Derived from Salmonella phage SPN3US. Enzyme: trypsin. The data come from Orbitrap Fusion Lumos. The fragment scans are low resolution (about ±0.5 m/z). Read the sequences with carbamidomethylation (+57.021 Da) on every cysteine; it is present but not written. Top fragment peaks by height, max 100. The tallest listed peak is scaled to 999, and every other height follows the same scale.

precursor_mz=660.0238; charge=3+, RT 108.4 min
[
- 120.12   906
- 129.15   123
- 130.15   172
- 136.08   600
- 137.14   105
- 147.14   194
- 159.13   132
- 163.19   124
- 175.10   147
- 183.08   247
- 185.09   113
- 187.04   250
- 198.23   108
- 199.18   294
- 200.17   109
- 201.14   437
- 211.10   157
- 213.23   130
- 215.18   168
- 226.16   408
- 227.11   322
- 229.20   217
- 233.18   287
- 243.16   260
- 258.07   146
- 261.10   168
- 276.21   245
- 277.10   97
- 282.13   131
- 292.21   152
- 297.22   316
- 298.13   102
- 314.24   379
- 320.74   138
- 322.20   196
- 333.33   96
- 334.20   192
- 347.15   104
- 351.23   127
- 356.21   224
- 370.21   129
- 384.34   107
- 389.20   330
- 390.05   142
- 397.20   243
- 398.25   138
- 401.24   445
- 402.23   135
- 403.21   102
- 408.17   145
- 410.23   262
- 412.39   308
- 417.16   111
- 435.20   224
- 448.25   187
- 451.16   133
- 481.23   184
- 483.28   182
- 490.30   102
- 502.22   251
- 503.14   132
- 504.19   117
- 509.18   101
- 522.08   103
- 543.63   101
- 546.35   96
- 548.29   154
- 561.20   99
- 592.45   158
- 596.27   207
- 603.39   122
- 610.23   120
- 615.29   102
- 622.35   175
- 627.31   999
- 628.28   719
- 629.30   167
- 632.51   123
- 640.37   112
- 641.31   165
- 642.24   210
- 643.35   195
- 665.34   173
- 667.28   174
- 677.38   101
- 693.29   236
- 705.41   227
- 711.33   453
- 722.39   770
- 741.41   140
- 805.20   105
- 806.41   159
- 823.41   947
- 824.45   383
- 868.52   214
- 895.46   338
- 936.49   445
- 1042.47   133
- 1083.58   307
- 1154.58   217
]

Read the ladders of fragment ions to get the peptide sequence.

Precursor: m/z 660.0238; charge: 3+; neutral mass: 1977.050 Da.

Series: y; read from: C-terminus; start: water plus a proton (19.018):
y1 147.14: +128.12 = K/Q
y2 276.21: +129.07 = E
y3 389.20: +112.99 = L/I
y4 502.22: +113.02 = L/I
y5 665.34: +163.12 = Y
y6 722.39: +57.05 = G
y7 823.41: +101.02 = T
y8 936.49: +113.08 = L/I
y9 1083.58: +147.09 = F
y10 1154.58: +71.00 = A
Last y ion to whole peptide (MH+): 823.48 = a gap of unknown composition

The b series goes from the N-terminus, and its starting value is a proton (1.007):
b(n) 711.33: +710.32 = a gap of unknown composition
b(n) 895.46: +184.13 = a gap, perhaps A + L/I, or P + S
b(n) 1042.47: +147.01 = F

Joining the ladders at b 711.33 and y 1154.58: 113.15 = L/I

Combined: <710.32>LAFLTGYLLE(K/Q). These steps give only the mass of each gap. Leu and Ile weigh the same, so both are written L.

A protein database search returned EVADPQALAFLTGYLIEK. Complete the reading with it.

EVADPQA weighs 710.324, for the gap of 710.32.
The whole peptide comes to 1977.046 Da, against 1977.050 measured.

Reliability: almost certain, 99%
Fragment ions: 120.12 [imm(F)] | 136.08 [imm(Y)] | 147.14 [y1] | 201.14 [a2] | 211.10 [b2-H2O] | 258.07 [y2-H2O] | 276.21 [y2] | 282.13 [b3-H2O] | 333.33 [y5++] | 389.20 [y3] | 412.39 [y7++] | 448.25 [b9++] | 502.22 [y4] | 665.34 [y5] | 693.29 [b7-H2O] | 711.33 [b7] | 722.39 [y6] | 806.41 [b8-H2O or y7-NH3] | 823.41 [y7] | 895.46 [b9] | 936.49 [y8] | 1042.47 [b10] | 1083.58 [y9] | 1154.58 [y10]